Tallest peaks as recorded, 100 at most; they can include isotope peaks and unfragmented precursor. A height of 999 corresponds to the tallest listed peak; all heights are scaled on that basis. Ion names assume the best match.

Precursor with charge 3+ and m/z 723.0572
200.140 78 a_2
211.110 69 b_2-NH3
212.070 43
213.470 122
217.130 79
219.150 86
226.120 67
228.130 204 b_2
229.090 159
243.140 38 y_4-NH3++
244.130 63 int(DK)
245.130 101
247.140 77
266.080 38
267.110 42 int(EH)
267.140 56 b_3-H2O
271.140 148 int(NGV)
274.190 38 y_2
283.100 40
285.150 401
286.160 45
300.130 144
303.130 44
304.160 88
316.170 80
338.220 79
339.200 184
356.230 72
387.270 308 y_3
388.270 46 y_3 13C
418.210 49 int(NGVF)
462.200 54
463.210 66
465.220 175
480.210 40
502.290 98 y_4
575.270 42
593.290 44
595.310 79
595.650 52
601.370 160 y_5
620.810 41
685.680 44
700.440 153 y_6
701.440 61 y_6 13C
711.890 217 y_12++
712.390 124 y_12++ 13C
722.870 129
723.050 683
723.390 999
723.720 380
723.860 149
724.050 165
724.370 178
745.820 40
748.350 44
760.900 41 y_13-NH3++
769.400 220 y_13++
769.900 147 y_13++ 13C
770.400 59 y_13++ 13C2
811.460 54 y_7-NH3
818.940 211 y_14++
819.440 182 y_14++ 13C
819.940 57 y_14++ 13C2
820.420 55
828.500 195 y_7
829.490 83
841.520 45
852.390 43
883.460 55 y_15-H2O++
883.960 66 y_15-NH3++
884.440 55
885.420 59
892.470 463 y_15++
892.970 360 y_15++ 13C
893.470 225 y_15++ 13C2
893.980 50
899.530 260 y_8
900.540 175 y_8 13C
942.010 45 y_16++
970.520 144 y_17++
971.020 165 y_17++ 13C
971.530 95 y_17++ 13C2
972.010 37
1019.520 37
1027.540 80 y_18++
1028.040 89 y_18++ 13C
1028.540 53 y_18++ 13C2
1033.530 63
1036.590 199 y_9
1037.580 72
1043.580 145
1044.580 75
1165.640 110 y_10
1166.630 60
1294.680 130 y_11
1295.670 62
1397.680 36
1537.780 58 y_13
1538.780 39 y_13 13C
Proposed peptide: INGVFVDKEEHAQVVDLVR (confidence 99%)
PTMs: none; Formula: C96H155N27O30; Calculated monoisotopic mass: 2166.1433 Da; Bonds covered: 17 of 18; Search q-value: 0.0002; Source protein: Na(+)/H(+) exchange regulatory cofactor NHE-RF3 (Pdzk1, Q9JJ40); Protein positions: 58-76; Species: Rattus norvegicus

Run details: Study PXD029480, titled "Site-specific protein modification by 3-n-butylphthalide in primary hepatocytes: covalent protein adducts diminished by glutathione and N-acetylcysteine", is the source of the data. Sample origin: Rattus norvegicus. Cleaved with trypsin. MS instrument: Q Exactive HF-X.